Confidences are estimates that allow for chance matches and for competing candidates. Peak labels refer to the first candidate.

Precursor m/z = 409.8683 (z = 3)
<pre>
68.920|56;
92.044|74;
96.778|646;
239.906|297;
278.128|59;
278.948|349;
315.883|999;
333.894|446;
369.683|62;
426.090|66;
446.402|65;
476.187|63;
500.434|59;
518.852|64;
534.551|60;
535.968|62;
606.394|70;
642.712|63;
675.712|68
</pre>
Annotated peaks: no ion series assigned
Top hit: DVPNEYSIYK, probability 0.60

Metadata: Organisms in this study: Escherichia coli and Bacillus subtilis subsp. subtilis 6051-HGW. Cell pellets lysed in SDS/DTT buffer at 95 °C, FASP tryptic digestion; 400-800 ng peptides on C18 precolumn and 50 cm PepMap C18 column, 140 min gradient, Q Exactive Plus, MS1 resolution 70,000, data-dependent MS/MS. Experimental condition: strain: ATCC 6051; material: cells; medium: Bacillus minimal medium with glucose; treatment: glucose-2-13C labeling; dose: 0% 13C2 glucose (natural abundance). The digest was prepared with trypsin. Setup: Q Exactive Plus, HCD.